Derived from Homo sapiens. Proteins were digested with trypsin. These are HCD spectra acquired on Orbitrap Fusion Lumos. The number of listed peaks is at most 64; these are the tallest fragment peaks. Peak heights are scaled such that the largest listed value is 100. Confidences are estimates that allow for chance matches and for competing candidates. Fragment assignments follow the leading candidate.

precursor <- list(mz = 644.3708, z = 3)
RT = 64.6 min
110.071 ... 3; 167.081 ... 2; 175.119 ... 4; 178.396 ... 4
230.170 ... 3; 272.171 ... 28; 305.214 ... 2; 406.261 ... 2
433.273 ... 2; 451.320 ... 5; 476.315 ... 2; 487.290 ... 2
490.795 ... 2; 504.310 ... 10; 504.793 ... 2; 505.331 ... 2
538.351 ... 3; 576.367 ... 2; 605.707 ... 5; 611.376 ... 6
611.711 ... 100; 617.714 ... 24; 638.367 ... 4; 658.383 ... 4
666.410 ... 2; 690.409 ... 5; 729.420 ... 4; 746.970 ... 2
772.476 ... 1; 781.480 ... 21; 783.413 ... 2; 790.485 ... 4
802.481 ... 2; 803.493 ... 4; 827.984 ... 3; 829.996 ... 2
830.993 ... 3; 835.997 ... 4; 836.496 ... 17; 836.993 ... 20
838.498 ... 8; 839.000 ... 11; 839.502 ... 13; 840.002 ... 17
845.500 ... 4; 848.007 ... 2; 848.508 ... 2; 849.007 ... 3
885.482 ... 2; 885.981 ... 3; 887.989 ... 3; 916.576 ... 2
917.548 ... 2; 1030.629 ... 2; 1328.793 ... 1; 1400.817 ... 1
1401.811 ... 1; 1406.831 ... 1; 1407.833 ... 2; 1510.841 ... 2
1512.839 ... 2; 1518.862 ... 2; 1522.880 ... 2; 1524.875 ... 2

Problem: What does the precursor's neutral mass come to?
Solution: Computed: 1930.091 Da. Method: (m/z − 1.00728) × 3.

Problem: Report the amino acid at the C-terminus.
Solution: Residue: arginine (R).

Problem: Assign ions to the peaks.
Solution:
611.711	precursor-H3PO4+++
272.171	y2
781.480	b10-H3PO4++
690.409	b4
803.493	b5
638.367	precursor-H2O+++
175.119	y1
916.576	b6
917.548	y6-H3PO4
576.367	b3
406.261	b1
305.214	whole tag
746.970	b9++
505.331	b2
1030.629	y7-H3PO4
1328.793	y10-H3PO4

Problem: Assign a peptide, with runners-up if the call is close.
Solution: (tmtpro)-TVANLLSGK(tmtpro)S(ph)PR (98%)